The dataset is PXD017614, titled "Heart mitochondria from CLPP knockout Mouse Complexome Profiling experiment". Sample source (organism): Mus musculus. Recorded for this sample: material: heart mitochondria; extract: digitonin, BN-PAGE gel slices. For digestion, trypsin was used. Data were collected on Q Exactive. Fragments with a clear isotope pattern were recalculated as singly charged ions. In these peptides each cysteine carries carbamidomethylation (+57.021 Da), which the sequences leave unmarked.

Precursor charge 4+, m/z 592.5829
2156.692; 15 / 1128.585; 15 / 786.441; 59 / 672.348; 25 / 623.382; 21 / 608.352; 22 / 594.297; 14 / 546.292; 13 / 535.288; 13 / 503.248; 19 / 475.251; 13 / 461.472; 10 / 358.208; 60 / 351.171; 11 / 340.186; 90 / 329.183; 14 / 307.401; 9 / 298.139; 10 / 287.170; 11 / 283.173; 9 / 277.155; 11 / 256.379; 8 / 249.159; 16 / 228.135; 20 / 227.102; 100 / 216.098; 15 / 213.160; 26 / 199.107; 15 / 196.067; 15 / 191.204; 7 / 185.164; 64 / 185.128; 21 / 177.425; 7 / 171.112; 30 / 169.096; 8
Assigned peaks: y3 +GM[Oxidation]K = 351.171; y5 +LA = 535.288; y6 +H = 672.348; y11 = 1128.585; b2 +IV = 213.160; b6 = 623.382; b7 +Y = 786.441; y3-CH4SO = 287.170; y4-CH4SO = 358.208; y6-CH4SO = 608.352; a2 = 185.164; SGA internal = 216.098; AVG internal = 228.135; APE internal = 298.139; ISGA internal = 329.183; PEL internal = 340.186; PELY internal = 503.248
What it could be:
1) IVAPELYIAVGISGAIQHLAGM[Oxidation]K (prob. 0.90)
PTMs: oxidation on M22 | Chemical formula: C108H179N27O30S | Calculated monoisotopic mass: 2366.3032 Da | Share of listed intensity explained: 61% | Source protein: Electron transfer flavoprotein subunit alpha, mitochondrial (Etfa, Q99LC5) | Residues: 269-291 | Protein's organism: Mus musculus | Neutral mass: 2366.302 Da